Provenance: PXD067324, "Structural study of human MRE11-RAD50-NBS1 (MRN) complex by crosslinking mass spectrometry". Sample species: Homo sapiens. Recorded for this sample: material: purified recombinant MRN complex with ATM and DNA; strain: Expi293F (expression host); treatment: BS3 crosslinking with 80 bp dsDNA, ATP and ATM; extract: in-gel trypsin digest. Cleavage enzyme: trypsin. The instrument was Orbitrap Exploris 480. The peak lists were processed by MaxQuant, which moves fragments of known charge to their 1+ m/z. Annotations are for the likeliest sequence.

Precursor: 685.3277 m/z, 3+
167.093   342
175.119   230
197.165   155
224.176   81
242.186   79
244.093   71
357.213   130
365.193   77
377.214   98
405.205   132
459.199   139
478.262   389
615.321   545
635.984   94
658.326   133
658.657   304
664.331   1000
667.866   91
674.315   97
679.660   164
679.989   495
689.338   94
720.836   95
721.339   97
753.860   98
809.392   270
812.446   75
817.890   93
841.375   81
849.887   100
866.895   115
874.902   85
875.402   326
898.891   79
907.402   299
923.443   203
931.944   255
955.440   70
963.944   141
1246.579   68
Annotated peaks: 175.119 = y1 | 224.176 = b2-18 | 242.186 = b2 | 357.213 = b3 | 377.214 = y3 | 405.205 = y6^2 | 478.262 = y4 | 615.321 = y5 | 679.660 = prec-17^3 | 720.836 = y11^2 | 721.339 = y11^2 M+1 | 923.443 = y7
Top candidate: KLDQEM[Oxidation]EQLNH[Carbamidomethyl]HTTTR
ID confidence: probable
PTMs: oxidation on M6 and carbamidomethylation on H11 | Formula: C83H136N28O31S | Calculated mass: 2052.9647 Da | Mass error: -1.7 ppm | Precursor neutral mass: 2052.961 Da | Residues whose order the peaks leave open: K1-L2, Q4-E5, M6-L9